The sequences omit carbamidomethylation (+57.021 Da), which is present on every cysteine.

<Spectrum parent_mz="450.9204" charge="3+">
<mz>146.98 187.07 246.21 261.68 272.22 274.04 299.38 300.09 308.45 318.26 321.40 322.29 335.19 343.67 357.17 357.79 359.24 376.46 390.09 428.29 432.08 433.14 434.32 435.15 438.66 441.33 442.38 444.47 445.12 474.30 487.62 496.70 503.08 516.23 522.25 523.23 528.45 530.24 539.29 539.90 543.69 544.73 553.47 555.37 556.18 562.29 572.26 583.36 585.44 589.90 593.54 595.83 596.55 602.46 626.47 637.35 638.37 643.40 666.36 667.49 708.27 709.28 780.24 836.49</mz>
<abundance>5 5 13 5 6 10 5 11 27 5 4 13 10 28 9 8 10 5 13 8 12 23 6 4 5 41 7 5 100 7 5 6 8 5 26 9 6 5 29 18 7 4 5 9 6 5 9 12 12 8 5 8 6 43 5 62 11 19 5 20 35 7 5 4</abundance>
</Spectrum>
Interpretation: CLKLGAADYLVK [99%]
Elemental formula: C61H103N15O17S
Ions assigned:
- precursor-H2O³⁺, 445.12
- y5, 637.35
- b11²⁺, 602.46
- y6, 708.27
- y10²⁺, 539.29
- y4, 522.25
- b6, 643.40
- y2, 246.21
- y7²⁺, 390.09
- b6²⁺, 322.29
- y5 isotope, 638.37
- y3, 359.24
- b2, 274.04
- b5-NH3, 555.37
- b5, 572.26
- y4 isotope, 523.23
- y11²⁺, 595.83
- b7²⁺, 357.79
- y6 isotope, 709.28
- b9²⁺, 496.70
- y1, 146.98
- b10²⁺, 553.47
- y8, 836.49

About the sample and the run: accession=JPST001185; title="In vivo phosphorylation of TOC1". Taxonomy: Arabidopsis thaliana. Conditions of this sample: material: leaf; extract: anti-Myc immunoprecipitate, SDS-PAGE gel band. The protein sample was treated with trypsin for digestion. Acquired on LTQ Orbitrap. MS2 resolution: low (0.5 m/z tolerance).